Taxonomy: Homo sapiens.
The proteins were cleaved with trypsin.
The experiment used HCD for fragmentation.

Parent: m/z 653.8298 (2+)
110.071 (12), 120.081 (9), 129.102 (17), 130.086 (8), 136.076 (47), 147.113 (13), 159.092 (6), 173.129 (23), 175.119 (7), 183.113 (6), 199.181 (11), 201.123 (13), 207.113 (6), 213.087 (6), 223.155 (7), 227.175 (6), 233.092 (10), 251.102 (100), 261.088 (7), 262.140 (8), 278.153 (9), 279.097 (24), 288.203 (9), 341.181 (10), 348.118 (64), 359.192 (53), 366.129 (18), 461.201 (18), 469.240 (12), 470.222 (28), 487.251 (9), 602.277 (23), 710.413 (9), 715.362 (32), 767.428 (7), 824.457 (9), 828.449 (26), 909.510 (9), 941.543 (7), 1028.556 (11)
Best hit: N[+0.9840]YSLLIDQPDK
How sure: 0.99
Modified residues: deamidation on N1; Chemical formula: C58H91N13O21; Mass error: -0.2 ppm; Explained intensity: 84%; Species: Homo sapiens; Measured neutral mass: 1305.645 Da
Peaks accounted for: y1 = 147.113, y2 = 262.140, y3 = 359.192, y4 = 487.251, y5 = 602.277, y6 = 715.362, y7 = 828.449, y9 = 1028.556, b2 = 279.097, b3 = 366.129, y1-H2O = 129.102, y1-NH3 = 130.086, y3-H2O = 341.181, y4-H2O = 469.240, y4-NH3 = 470.222, b2-H2O = 261.088, b3-H2O = 348.118, b4-H2O = 461.201, a2 = 251.102, int. SL-CO = 173.129, int. SL-H2O = 183.113, int. LL-CO = 199.181, int. SL = 201.123, int. PD = 213.087, int. LL = 227.175, imm Y = 136.076